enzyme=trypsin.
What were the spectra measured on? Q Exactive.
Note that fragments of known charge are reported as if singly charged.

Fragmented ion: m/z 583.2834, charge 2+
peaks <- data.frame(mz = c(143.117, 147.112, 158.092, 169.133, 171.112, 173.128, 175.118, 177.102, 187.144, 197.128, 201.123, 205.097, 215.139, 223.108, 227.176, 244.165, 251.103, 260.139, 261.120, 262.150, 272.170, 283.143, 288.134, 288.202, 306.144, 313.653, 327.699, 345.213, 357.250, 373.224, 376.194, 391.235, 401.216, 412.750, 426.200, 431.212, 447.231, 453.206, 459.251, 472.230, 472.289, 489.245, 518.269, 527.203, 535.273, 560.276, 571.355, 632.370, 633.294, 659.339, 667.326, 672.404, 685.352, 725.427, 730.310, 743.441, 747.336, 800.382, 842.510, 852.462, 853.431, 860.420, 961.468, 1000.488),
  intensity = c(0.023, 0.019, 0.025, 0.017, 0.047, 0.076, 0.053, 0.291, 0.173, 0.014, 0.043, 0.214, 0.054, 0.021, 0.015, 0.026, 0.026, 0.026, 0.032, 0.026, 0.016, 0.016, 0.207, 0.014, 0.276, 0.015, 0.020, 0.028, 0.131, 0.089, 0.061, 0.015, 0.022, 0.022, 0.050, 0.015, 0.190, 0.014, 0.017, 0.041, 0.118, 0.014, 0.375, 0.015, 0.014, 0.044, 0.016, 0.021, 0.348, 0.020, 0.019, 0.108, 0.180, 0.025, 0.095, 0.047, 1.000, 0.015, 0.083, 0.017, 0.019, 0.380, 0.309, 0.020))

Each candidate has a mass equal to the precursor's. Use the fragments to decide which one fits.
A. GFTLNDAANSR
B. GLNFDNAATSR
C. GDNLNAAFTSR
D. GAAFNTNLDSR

(A)
Series b and y, matched ions: 11 for A, 3 for B, 2 for C and 2 for D.

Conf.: 99%
Explained peaks: {"y7": 747.34, "y8": 860.42, "y5": 518.27, "y6": 633.29, "y9": 961.47, "a2": 177.10, "b3": 306.14, "b2": 205.10, "b3-H2O": 288.13, "y4": 447.23, "int TL-CO": 187.14, "y7-NH3": 730.31, "y3": 376.19, "int TL": 215.14, "y1": 175.12, "y9-H2O++": 472.23, "y2": 262.15, "y1-NH3": 158.09, "b4-H2O": 401.22, "int TL-H2O": 197.13}